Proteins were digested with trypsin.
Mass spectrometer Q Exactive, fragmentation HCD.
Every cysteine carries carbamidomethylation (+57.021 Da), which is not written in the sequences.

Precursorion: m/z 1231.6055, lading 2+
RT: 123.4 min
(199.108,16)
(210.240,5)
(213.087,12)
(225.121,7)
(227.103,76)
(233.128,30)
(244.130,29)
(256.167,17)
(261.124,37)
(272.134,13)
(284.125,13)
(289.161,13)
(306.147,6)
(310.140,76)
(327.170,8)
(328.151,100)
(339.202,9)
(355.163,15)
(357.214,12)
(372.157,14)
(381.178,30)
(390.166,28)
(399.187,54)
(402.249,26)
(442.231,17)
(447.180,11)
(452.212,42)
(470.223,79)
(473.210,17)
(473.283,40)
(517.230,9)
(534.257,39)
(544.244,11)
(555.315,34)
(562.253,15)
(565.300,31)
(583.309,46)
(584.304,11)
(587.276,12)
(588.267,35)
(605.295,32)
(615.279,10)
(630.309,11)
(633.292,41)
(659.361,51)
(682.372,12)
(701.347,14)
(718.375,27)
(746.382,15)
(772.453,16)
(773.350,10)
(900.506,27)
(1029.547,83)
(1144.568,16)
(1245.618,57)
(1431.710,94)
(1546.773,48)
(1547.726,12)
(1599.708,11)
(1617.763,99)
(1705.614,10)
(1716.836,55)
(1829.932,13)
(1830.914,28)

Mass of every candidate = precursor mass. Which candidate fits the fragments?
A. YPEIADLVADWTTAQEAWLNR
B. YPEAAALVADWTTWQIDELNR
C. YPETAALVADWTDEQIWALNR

C

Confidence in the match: secure
Peak labels: 199.108 is int(PE-CO), 227.103 is int(PE), 233.128 is a2+, 244.130 is int(TAA), 256.167 is int(AAL), 261.124 is b2+, 272.134 is y2-NH3+, 289.161 is y2+, 310.140 is int(PET-H2O), 328.151 is int(PET), 357.214 is int(TAAL), 372.157 is b3-H2O+, 390.166 is b3+, 399.187 is int(PETA), 402.249 is y3+, 470.223 is int(PETAA), 473.210 is b4-H2O+, 473.283 is y4+, 534.257 is a5+, 544.244 is b5-H2O+, 562.253 is b5+, 583.309 is int(PETAAL), 605.295 is a6+, 615.279 is b6-H2O+, 633.292 is b6+, 659.361 is y5+, 718.375 is a7+, 746.382 is b7+, 772.453 is y6+, 900.506 is y7+, 1029.547 is y8+, 1144.568 is y9+, 1245.618 is y10+, 1431.710 is y11+, 1617.763 is y13+, 1716.836 is y14+, 1829.932 is y15+